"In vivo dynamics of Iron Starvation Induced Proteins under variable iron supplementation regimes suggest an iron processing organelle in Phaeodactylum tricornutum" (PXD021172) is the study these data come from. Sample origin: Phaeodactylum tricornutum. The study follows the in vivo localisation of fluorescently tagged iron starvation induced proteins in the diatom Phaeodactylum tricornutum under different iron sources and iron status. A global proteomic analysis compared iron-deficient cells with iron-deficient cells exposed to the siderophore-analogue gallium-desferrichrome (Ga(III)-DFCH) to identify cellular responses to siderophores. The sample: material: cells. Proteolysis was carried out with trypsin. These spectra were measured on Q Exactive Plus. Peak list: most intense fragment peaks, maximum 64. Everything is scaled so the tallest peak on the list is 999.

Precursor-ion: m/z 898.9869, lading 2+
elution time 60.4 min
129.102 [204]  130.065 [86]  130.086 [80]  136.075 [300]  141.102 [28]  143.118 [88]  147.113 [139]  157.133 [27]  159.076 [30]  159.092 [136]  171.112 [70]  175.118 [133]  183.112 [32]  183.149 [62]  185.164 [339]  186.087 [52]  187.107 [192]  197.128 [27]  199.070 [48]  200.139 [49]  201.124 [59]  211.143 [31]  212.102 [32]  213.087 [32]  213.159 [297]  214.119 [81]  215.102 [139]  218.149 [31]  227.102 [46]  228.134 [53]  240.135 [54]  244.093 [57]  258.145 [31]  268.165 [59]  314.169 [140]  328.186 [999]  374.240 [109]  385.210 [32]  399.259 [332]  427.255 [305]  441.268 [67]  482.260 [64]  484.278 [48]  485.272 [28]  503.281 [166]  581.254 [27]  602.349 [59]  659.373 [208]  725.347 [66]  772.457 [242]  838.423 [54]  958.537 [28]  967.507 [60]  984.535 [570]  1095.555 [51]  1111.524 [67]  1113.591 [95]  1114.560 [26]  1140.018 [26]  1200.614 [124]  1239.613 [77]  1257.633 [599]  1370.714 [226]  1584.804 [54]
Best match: IVDVIGSEPDLGVENLK [secure]
Error: +1.4 ppm
Organism: Phaeodactylum tricornutum
Identified fragments: 328.186 is b3, 1257.633 is y12, 984.535 is y9, 185.164 is a2, 399.259 is a4, 427.255 is b4, 213.159 is b2, 772.457 is y7, 1370.714 is y13, 659.373 is y6, 129.102 is y1-H2O, 187.107 is internal VD-CO, 503.281 is y4, 314.169 is internal VDV, 147.113 is y1, 215.102 is internal VD, 1200.614 is y11, 374.240 is y3, 143.118 is internal IG-CO, 130.086 is y1-NH3, 1239.613 is y12-H2O, 171.112 is internal IG, 482.260 is internal PDLGV, 967.507 is y9-NH3, 602.349 is y5, 244.093 is internal EN, 240.135 is internal IGS-H2O, 1584.804 is y15, 228.134 is internal NL, 200.139 is internal NL-CO, 227.102 is internal EP, 213.087 is internal PD, 385.210 is internal DVIG, 258.145 is internal IGS, 485.272 is y4-H2O